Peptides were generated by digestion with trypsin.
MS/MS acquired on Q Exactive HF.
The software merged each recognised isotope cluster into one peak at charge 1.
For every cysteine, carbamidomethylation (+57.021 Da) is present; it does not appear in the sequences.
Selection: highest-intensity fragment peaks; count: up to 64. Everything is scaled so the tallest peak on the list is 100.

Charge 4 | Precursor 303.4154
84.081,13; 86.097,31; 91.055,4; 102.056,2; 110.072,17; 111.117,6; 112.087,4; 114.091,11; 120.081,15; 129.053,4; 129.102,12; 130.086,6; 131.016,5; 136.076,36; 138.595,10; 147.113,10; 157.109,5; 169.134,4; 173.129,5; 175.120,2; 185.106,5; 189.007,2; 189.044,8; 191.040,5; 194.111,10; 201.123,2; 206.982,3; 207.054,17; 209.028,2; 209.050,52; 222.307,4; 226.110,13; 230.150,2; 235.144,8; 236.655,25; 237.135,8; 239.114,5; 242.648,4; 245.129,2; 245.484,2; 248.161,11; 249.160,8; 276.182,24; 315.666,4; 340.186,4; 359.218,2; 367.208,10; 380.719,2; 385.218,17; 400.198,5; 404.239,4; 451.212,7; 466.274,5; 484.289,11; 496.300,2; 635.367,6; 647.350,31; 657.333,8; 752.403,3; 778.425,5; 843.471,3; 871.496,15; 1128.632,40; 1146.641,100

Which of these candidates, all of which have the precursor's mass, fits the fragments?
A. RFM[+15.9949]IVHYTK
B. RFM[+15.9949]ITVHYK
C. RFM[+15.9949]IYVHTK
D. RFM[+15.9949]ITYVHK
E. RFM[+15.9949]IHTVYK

It is C, RFM[+15.9949]IYVHTK.

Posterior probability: 0.99
Ion assignments: 147.113 is y1; 248.161 is y2; 385.218 is y3; 484.289 is y4; 242.648 is y4^2; 647.350 is y5; 380.719 is y6^2; 451.212 is b3; 226.110 is b3^2; 129.102 is y1-H2O; 130.086 is y1-NH3; 230.150 is y2-H2O; 367.208 is y3-H2O; 466.274 is y4-H2O; 315.666 is y5-NH3^2; 843.471 is y7-CH4SO; 276.182 is a2; 400.198 is int YVH; 84.081 is immonium K-NH3; 86.097 is immonium L/I; 110.072 is immonium H; 112.087 is immonium R-NH3; 120.081 is immonium F; 136.076 is immonium Y